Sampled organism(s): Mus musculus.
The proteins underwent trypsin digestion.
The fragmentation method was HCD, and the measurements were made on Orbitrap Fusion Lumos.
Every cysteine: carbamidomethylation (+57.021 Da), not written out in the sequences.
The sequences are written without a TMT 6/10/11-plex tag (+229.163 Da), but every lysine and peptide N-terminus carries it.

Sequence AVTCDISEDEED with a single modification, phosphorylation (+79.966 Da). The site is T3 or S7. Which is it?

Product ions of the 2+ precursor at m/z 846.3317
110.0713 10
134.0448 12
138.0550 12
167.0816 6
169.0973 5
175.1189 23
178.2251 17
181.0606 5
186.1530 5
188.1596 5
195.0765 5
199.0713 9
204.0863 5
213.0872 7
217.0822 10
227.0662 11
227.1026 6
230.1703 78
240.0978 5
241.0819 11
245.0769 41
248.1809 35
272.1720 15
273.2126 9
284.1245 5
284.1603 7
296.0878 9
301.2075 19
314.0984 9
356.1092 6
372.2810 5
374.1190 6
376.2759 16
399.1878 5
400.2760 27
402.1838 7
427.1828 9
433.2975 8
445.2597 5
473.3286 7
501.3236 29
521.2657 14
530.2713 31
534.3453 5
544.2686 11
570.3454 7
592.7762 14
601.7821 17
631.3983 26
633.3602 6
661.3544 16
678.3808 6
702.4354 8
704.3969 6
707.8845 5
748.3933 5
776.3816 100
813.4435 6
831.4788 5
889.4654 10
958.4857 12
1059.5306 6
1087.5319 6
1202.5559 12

Site = S7; peptide = AVTCDIS(ph)EDEED. Take b3 at 501.3236, b4 at 661.3544 and b5 at 776.3816: this evidence fits S7 and not T3.

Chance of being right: 99%
Peak labels:
134.04	y1
301.21	b1
400.28	b2
501.32	b3
661.35	b4
776.38	b5
889.47	b6
245.08	y2-H2O
374.12	y3-H2O
958.49	b7-H3PO4
1087.53	b8-H3PO4
1202.56	b9-H3PO4
273.21	a1
372.28	a2
473.33	a3
633.36	a4
230.17	tag ion